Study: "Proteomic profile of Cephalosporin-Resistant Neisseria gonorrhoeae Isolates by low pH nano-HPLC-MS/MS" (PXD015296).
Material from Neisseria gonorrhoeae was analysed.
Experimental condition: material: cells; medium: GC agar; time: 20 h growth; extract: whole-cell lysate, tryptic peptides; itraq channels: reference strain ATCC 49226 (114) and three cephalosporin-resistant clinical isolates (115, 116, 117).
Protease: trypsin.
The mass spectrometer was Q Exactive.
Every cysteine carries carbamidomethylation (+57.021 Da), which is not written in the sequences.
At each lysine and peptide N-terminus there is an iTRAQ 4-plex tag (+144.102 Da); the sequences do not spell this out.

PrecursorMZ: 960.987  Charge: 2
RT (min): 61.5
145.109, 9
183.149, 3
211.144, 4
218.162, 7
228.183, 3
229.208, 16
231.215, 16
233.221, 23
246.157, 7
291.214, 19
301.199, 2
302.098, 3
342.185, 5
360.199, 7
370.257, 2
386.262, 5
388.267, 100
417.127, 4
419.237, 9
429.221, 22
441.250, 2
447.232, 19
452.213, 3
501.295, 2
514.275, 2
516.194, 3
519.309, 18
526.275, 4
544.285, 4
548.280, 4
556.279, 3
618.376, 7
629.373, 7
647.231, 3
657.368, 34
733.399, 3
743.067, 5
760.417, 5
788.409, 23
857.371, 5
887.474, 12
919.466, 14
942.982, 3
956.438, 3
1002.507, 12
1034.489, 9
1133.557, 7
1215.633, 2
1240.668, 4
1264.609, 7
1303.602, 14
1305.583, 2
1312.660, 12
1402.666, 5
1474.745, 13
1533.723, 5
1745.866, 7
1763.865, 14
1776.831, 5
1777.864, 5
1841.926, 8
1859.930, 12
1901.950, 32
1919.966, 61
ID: TNSPIMVDGEDVMPK
Probability correct: 99%
Modifications: only the fixed ones
Molecular formula: C76[13C]6H137N19[15N]2O27S2
Calculated monoisotopic mass: 1919.9576 Da
Share of listed intensity explained: 62%
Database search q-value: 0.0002
Protein's organism: Neisseria gonorrhoeae
Identified fragments: intact tag 145.109 | internal PI-CO 183.149 | internal PI 211.144 | a1 218.162 | b1 246.157 | y1 291.214 | internal DGE 302.098 | b2-H2O 342.185 | b2 360.199 | y2-H2O 370.257 | y2 388.267 | internal DGED 417.127 | a3 419.237 | b3-H2O 429.221 | internal PIMV 441.250 | b3 447.232 | y3-H2O 501.295 | y3 519.309 | b4-H2O 526.275 | b4 544.285 | internal PIMVD 556.279 | y4 618.376 | a5 629.373 | b5 657.368 | y5 733.399 | a6 760.417 | b6 788.409 | b7 887.474 | y7 919.466 | b8 1002.507 | y8 1034.489 | y9 1133.557 | y10 1264.609 | b11 1303.602 | b12 1402.666 | y12 1474.745 | b13 1533.723